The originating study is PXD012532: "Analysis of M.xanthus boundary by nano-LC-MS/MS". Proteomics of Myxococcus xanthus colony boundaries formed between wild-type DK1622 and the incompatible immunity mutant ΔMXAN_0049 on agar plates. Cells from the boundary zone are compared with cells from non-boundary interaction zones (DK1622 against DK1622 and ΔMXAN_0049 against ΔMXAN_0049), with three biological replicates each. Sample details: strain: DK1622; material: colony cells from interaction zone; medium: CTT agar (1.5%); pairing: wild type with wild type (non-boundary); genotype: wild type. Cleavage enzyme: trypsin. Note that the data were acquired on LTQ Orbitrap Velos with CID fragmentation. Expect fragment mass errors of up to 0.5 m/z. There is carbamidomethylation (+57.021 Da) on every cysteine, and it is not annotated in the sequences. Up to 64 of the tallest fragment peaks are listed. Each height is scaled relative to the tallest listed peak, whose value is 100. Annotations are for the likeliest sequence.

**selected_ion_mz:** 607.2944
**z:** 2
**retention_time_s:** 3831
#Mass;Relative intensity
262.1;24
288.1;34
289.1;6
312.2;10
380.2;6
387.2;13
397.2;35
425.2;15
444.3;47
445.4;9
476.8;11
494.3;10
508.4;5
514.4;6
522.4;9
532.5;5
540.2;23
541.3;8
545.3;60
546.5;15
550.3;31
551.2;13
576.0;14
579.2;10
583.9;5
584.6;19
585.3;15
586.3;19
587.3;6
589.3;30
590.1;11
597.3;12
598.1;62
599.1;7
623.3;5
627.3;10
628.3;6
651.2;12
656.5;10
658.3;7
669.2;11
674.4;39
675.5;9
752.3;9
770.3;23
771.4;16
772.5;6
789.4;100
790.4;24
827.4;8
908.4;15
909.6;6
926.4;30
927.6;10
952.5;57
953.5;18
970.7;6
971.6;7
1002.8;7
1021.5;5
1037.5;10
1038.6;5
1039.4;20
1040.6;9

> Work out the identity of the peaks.
789.4 y(7), 598.1 parent-H2O++, 545.3 y(5), 952.5 y(8), 444.3 y(4), 674.4 y(6), 397.2 a(4), 288.1 y(2), 550.3 y(9)++, 926.4 b(9), 790.4 y(7) 13C, 262.1 b(3), 540.2 b(5), 770.3 b(7), 1039.4 b(10), 953.5 y(8) 13C, 546.5 y(5) 13C, 425.2 b(4), 908.4 b(9)-H2O, 387.2 y(3), 651.2 b(6)-H2O, 669.2 b(6), 476.8 y(8)++, 927.6 b(9) 13C, 445.4 y(4) 13C, 752.3 b(7)-H2O, 675.5 y(6) 13C, 541.3 b(5) 13C, 827.4 b(8), 909.6 b(9)-H2O 13C, 1021.5 b(10)-H2O

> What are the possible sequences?
1. GGFYDETGVIR 99%

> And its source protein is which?
Glucose-6-phosphate 1-dehydrogenase (zwf, Q1DDQ9), residues 256 to 266.

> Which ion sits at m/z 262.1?
m/z 262.1 is due to b(3), that is, the first 3 residues (GGF), charge 1+.

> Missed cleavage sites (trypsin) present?
Count: 0.

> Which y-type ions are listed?
y2, y3, y4, y5, y6, y7, y8 and y9.